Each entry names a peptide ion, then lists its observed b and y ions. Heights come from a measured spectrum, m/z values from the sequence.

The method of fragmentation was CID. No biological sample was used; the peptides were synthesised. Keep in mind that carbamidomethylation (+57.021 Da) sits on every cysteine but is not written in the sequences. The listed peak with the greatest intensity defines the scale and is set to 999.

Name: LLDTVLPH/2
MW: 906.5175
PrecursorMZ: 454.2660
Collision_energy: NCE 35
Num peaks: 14
156.077 44 y1
227.175 366 b2
253.130 100 y2
341.182 333 y6(2+)
342.202 377 b3
366.214 278 y3
397.724 44 y7(2+)
443.250 122 b4
465.282 100 y4
542.318 189 b5
566.330 522 y5
655.403 67 b6
681.357 999 y6
794.441 22 y7

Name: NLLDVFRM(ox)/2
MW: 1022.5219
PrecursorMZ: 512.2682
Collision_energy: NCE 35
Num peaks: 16
166.053 290 y1
228.134 380 b2
322.154 140 y2
341.218 529 b3
342.163 90 y5(2+)
429.745 110 b7(2+)
455.247 80 y7(2+)
456.245 230 b4
469.223 380 y3
555.314 160 b5
568.291 230 y4
683.318 859 y5
702.382 80 b6
796.402 999 y6
858.483 290 b7
909.486 20 y7

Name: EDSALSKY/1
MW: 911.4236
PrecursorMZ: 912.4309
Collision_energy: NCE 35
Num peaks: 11
310.176 110 y2
332.109 60 b3
397.208 350 y3
403.146 80 b4
510.292 120 y4
516.230 270 b5
581.329 70 y5
603.262 270 b6
668.361 999 y6
731.357 260 b7
783.388 120 y7

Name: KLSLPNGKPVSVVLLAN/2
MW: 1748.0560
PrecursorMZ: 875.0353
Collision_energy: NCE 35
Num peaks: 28
317.182 20 y3
430.266 100 y4
442.302 100 b4
517.821 10 b10(2+)
520.329 20 y10(2+)
529.334 20 y5
539.355 20 b5
610.872 130 b12(2+)
628.403 50 y6
653.398 30 b6
654.388 10 y13(2+)
660.406 130 b13(2+)
710.420 30 b7
715.435 100 y7
716.948 250 b14(2+)
773.490 380 b15(2+)
809.009 999 b16(2+)
810.988 50 y16(2+)
814.503 20 y8
838.515 160 b8
911.556 30 y9
1034.636 200 b10
1121.668 380 b11
1220.736 70 b12
1307.768 60 y13
1319.805 470 b13
1432.889 40 b14
1507.884 30 y15